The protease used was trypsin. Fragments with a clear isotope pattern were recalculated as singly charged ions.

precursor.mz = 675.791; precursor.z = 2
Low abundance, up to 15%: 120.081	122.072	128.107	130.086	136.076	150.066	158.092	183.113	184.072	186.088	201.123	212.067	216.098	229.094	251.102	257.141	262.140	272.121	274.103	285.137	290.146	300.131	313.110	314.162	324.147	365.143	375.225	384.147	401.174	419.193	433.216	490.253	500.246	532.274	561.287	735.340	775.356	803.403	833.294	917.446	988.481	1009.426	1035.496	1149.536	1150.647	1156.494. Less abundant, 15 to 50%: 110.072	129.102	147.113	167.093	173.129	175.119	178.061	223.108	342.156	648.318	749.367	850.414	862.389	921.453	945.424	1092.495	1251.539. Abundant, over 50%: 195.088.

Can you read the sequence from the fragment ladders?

The precursor, m/z 675.791 with charge state 2+, has neutral mass 1349.567 Da.

From a start of water plus a proton (19.018), the y ions read from the C-terminal end:
y1 175.119: +156.101 = R
y2 290.146: +115.027 = D
y3 419.193: +129.047 = E
y4 532.274: +113.081 = L/I
y6 775.356: +243.082 = maybe D + Q, or E + N, or G + W; order not shown
y7 862.389: +87.033 = S
y8 1009.426: +147.037 = M(+15.99)
y9 1156.494: +147.068 = F
End of the y ladder to MH+: 194.08 = maybe G + H; order not shown

b ladder, read from the N-terminal end, beginning with a proton (1.007):
b2 195.088: +194.081 = maybe G + H; order not shown
b3 342.156: +147.068 = F

Reading, N- to C-terminus: [gap 194.081]FM[+15.9949]S[gap 243.082]LEDR (unresolved stretches are given as masses). Mass does not tell L from I, so L stands for either.

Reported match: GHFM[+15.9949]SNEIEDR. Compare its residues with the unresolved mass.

194.081 = GH (calculated 194.080)
243.082 = NE (calculated 243.086)
The whole peptide comes to 1349.567 Da, against 1349.567 measured.

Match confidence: confident, 99%
Assigned peaks:
110.07 → imm. H
120.08 → imm. F
158.09 → y1-NH3
167.09 → a2
175.12 → y1
195.09 → b2
290.15 → y2
314.16 → a3
324.15 → b3-H2O
342.16 → b3
401.17 → y3-H2O
419.19 → y3
532.27 → y4
775.36 → y6
862.39 → y7
945.42 → y8-CH4SO
1009.43 → y8
1092.50 → y9-CH4SO
1156.49 → y9